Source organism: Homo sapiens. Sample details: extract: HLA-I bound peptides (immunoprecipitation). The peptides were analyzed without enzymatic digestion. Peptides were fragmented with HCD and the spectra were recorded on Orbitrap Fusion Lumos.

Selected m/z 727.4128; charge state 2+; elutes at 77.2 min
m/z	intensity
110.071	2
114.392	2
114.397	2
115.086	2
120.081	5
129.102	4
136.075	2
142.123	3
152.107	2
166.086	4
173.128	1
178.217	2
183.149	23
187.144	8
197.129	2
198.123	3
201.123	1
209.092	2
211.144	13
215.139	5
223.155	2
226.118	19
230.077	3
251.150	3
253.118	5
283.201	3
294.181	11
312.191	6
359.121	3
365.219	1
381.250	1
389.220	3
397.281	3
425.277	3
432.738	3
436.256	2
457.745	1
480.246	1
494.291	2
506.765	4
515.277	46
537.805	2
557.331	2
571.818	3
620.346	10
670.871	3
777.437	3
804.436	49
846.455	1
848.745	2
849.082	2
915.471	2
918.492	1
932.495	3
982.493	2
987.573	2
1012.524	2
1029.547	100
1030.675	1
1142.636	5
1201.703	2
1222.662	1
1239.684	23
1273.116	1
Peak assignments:
y1: 166.086
y2: 253.118
y7: 804.436
y8: 932.495
y9: 1029.547
y9^2: 515.277
y10: 1142.636
y10^2: 571.818
y11: 1239.684
y11^2: 620.346
y12^2: 670.871
b2: 215.139
b3: 312.191
b4: 425.277
b11: 1201.703
y8-NH3: 915.471
y8-H2O^2: 457.745
y9-NH3: 1012.524
y9-NH3^2: 506.765
y11-NH3: 1222.662
b2-H2O: 197.129
b3-H2O: 294.181
a2: 187.144
a4: 397.281
internal LS-CO: 173.128
internal PL-CO: 183.149
internal PQ-CO: 198.123
internal LS: 201.123
internal PL: 211.144
internal PQ: 226.118
internal PLPQ: 436.256
imm F: 120.081
Match: LTPLPQPNRALSF
Confidence: confident, 99%
Precursor mass error: +1.5 ppm | Intensity explained: 85% | Cleavages seen: 8 of 12 | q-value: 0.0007 | Protein: Microsomal glutathione S-transferase 1 (MGST1, P10620) | Position in protein: 122-134 | Residues the ladder does not order: P7-L11